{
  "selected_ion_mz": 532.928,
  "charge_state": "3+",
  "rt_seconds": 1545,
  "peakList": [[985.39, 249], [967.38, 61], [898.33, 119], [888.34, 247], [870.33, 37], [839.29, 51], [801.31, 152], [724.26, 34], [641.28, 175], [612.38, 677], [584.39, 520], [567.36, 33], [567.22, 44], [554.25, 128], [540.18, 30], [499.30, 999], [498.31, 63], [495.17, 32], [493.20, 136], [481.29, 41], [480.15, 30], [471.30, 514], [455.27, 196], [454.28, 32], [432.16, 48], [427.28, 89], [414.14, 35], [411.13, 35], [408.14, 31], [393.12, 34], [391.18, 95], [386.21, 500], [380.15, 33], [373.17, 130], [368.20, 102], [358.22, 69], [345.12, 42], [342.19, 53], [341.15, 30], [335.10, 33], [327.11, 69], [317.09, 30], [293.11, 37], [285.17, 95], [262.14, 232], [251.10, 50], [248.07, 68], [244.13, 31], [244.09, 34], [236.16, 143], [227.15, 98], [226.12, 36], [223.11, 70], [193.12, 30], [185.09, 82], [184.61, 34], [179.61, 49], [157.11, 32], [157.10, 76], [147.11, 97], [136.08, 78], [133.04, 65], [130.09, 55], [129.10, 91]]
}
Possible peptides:
  RQTILPSC(+57.02)SYEDK [0.99]
Elemental formula: C67H109N19O24S; Calculated monoisotopic mass: 1595.7614 Da; Backbone bonds with an ion: 11 of 12
Identified fragments: 147.11 = y1; 262.14 = y2; 391.18 = y3; 554.25 = y4; 641.28 = y5; 801.31 = y6; 888.34 = y7; 985.39 = y8; 493.20 = y8++; 285.17 = b2; 386.21 = b3; 499.30 = b4; 612.38 = b5; 129.10 = y1-H2O; 130.09 = y1-NH3; 244.13 = y2-H2O; 373.17 = y3-H2O; 870.33 = y7-H2O; 967.38 = y8-H2O; 368.20 = b3-H2O; 184.61 = b3-H2O++; 481.29 = b4-H2O; 358.22 = a3; 471.30 = a4; 584.39 = a5; 157.10 = internal-PS-CO; 185.09 = internal-PS; 223.11 = internal-SY-CO; 248.07 = internal-SC(+57.02); 251.10 = internal-SY; 293.11 = internal-YE; 317.09 = internal-SC(+57.02)S-H2O; 327.11 = internal-PSC(+57.02)-H2O; 335.10 = internal-SC(+57.02)S; 345.12 = internal-PSC(+57.02); 380.15 = internal-SYE; 393.12 = internal-C(+57.02)SY-H2O; 408.14 = internal-YED; 411.13 = internal-C(+57.02)SY; 432.16 = internal-PSC(+57.02)S; 495.17 = internal-SYED; 540.18 = internal-C(+57.02)SYE; 724.26 = internal-PSC(+57.02)SYE; 133.04 = immonium C(cam); 136.08 = immonium Y

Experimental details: For these spectra the fragmentation method was HCD. Material: synthetic peptides.